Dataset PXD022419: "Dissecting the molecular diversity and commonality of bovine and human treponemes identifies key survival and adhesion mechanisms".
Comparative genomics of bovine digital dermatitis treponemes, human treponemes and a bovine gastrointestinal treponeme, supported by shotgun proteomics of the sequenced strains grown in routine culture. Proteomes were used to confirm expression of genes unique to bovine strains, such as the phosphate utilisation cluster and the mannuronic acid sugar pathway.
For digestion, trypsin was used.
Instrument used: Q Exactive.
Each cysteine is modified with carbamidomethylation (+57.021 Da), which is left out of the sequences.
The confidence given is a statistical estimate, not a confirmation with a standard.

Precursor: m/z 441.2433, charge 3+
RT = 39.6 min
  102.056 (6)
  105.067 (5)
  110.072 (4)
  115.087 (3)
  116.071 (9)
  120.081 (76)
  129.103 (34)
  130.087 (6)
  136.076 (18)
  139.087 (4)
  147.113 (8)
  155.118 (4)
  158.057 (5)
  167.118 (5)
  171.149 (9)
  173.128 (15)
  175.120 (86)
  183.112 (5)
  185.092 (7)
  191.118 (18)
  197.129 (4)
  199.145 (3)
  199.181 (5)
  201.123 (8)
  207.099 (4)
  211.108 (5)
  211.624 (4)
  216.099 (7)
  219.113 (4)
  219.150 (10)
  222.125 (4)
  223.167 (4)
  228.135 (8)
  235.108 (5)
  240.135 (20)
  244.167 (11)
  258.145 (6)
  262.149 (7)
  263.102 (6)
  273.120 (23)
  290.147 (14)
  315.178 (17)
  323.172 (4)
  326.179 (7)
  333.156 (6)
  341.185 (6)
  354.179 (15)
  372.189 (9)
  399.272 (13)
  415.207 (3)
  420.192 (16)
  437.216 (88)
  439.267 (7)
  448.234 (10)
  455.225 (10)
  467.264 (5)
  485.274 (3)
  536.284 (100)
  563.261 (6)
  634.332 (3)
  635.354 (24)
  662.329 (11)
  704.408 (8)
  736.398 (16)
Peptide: EKNITTVVFDR (confidence 99%)
Formula: C58H96N16O19 | Theoretical neutral mass: 1320.7038 Da | Error: +3.3 ppm | Cleavages seen: 9 of 10 | Source protein: Large ribosomal subunit protein uL18 (rplR, A0AA87NSZ9) | Residues the ladder does not order: E1-K2
Ion assignments: 536.284 (y4), 437.216 (y3), 175.120 (y1), 120.081 (imm F), 635.354 (y5), 273.120 (y2-NH3), 240.135 (b2-H2O), 420.192 (y3-NH3), 736.398 (y6), 354.179 (b3-H2O), 173.128 (internal-TV-CO), 290.147 (y2), 171.149 (internal-VV-CO), 372.189 (b3), 228.135 (internal-NI), 201.123 (internal-TV), 263.102 (internal-FD), 102.056 (a1), 258.145 (b2), 183.112 (internal-TV-H2O), 467.264 (b4-H2O), 235.108 (internal-FD-CO), 219.113 (y3²⁺), 199.145 (internal-VV), 485.274 (b4)